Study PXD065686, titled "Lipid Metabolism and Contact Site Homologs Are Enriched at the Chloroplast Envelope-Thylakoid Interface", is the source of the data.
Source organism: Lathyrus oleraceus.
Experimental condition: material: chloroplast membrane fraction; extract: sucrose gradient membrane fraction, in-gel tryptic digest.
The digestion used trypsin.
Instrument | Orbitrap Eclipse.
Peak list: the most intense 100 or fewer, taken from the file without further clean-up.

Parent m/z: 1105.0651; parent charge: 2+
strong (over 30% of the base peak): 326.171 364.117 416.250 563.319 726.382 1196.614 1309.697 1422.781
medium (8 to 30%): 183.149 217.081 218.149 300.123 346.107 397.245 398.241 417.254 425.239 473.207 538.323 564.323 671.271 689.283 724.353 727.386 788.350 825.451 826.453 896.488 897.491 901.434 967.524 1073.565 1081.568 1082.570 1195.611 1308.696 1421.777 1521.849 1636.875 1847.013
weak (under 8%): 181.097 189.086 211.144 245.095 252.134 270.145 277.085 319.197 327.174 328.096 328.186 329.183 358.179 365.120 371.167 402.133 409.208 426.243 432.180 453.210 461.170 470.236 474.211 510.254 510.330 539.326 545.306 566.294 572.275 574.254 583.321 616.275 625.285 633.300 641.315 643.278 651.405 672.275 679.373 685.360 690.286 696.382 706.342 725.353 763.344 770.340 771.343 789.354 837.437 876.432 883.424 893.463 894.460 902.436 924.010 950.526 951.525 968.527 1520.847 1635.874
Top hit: SEM(ox)PLDVLINNAAVYFPTAK
P(correct): 99%
Calculated monoisotopic mass: 2208.1137 Da | Matched intensity: 80% | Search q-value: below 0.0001 | Neutral mass: 2208.116 Da
Assignments: 218.149 [y2], 319.197 [y3], 416.250 [y4], 563.319 [y5], 726.382 [y6], 825.451 [y7], 896.488 [y8], 967.524 [y9], 1081.568 [y10], 1195.611 [y11], 1308.696 [y12], 1421.777 [y13], 1520.847 [y14], 1635.874 [y15], 217.081 [b2], 364.117 [b3], 461.170 [b4], 574.254 [b5], 689.283 [b6], 788.350 [b7], 901.434 [b8], 398.241 [y4-H2O], 545.306 [y5-H2O], 346.107 [b3-H2O], 510.254 [b5-CH4SO], 625.285 [b6-CH4SO], 671.271 [b6-H2O], 724.353 [b7-CH4SO], 770.340 [b7-H2O], 837.437 [b8-CH4SO], 883.424 [b8-H2O], 950.526 [b9-CH4SO], 189.086 [a2], 183.149 [int PL-CO], 211.144 [int PL], 245.095 [int M(ox)P], 252.134 [int PTA-H2O], 270.145 [int PTA], 277.085 [int EM(ox)], 326.171 [int PLD], 328.186 [int LDV], 358.179 [int M(ox)PL], 371.167 [int NNAA], 425.239 [int PLDV], 473.207 [int M(ox)PLD], 538.323 [int PLDVL], 651.405 [int PLDVLI], 327.174 [int PLD isotope], 365.120 [b3 isotope], 417.254 [y4 isotope], 426.243 [int PLDV isotope], 474.211 [int M(ox)PLD isotope], 539.326 [int PLDVL isotope], 564.323 [y5 isotope], 672.275 [b6-H2O isotope], 690.286 [b6 isotope], 725.353 [b7-CH4SO isotope], 727.386 [y6 isotope], 771.343 [b7-H2O isotope], 789.354 [b7 isotope], 826.453 [y7 isotope], 897.491 [y8 isotope], 902.436 [b8 isotope], 951.525 [b9-CH4SO isotope], 968.527 [y9 isotope], 1082.570 [y10 isotope], 1196.614 [y11 isotope], 1309.697 [y12 isotope]